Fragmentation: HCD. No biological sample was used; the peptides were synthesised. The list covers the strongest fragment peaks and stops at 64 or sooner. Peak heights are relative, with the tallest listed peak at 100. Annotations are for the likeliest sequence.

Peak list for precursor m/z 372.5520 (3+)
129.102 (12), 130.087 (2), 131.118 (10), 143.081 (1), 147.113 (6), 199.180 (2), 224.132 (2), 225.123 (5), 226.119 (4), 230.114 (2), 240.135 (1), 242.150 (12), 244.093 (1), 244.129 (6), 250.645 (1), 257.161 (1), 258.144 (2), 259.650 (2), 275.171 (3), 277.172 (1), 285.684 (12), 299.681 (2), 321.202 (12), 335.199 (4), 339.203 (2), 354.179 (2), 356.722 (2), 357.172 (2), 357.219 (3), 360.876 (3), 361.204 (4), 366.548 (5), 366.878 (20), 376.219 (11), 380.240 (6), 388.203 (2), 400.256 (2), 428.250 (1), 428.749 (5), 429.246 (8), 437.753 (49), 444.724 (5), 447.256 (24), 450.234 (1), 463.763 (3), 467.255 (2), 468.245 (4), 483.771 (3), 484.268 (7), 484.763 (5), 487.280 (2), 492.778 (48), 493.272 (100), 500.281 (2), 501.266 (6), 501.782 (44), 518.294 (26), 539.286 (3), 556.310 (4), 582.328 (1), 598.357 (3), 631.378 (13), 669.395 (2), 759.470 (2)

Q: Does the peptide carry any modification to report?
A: None.

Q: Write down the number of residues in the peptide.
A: 10 residues in total.

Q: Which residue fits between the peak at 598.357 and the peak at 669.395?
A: The gap equals 71.038 and corresponds to alanine (A), which has a residue mass of 71.037.

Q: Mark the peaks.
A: y1 +K at 147.11, y2 +Q at 275.17, y3 +T at 376.22, y4 +A at 447.26, y4(2+) at 224.13, y5 +A at 518.29, y5(2+) at 259.65, y6 +L at 631.38, y7 +K at 759.47, y7(2+) at 380.24, y8(2+) +D at 437.75, y9(2+) +Q at 501.78, b2 +LQ at 242.15, b5 +DKL at 598.36, b5(2+) at 299.68, b6 +A at 669.40, b6(2+) at 335.20, y1-18 at 129.10, y1-17 at 130.09, y2-18 at 257.16, y2-17 at 258.14, y4-18 at 429.25, y5-18 at 500.28, y5-17 at 501.27, y5-18(2+) at 250.65, y8-18(2+) at 428.75, y9-18(2+) at 492.78, y9-17(2+) at 493.27, b2-17 at 225.12, b4-17 at 468.25, precursor-18(3+) at 366.55, precursor-17(3+) at 366.88, int AA at 143.08, int TQ at 230.11, int QD at 244.09, int DK at 244.13, int DKLA at 428.25

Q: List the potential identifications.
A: LQDKLAATQK
Estimated probability: 99%

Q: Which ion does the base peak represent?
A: m/z 493.272 is due to y9-17(2+), that is, the last 9 residues (QDKLAATQK), charge 2+ after loss of ammonia.

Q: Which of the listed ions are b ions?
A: b2, b5 and b6.

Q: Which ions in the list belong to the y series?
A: y1, y2, y3, y4, y5, y6, y7, y8 and y9.

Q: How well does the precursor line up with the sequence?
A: The deviation from the calculated m/z of 372.5522 is -0.4 ppm.